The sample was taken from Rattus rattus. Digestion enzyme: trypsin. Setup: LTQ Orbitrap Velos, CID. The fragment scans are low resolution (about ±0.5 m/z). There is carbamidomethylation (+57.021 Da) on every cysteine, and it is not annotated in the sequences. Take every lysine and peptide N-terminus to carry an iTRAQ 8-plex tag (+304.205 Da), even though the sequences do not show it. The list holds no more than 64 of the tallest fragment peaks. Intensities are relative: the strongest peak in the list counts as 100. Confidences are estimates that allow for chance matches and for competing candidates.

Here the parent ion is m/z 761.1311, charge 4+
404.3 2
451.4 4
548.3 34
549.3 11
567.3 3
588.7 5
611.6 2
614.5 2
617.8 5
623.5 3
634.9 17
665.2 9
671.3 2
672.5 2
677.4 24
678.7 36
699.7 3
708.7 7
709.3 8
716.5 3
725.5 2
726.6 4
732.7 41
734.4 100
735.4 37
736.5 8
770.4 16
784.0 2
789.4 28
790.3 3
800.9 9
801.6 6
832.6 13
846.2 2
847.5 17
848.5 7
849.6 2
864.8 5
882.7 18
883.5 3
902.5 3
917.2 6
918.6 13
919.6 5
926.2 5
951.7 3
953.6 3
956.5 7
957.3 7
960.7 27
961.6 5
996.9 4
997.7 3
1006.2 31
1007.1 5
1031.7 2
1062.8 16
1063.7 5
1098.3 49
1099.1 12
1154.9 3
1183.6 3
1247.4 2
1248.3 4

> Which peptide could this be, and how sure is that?
VKEM[Oxidation]DDEEYSCIALGEPLYR
Chance of being right: 99%

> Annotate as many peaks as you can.
  451.4 y3+
  548.3 y4+
  677.4 y5+
  734.4 y6+
  847.5 y7+
  918.6 y8+
  1031.7 y9+
  404.3 b1+
  800.9 b8++
  882.7 b9++
  926.2 b10++
  1006.2 b11++
  1062.8 b12++
  1098.3 b13++
  1154.9 b14++
  549.3 y4+ M+1
  735.4 y6+ M+1
  848.5 y7+ M+1
  919.6 y8+ M+1

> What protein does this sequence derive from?
PRKCA-binding protein (Pick1, Q9EP80, Rattus norvegicus), residues 267 to 286.

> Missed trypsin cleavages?
The number of missed sites is 1: after K2.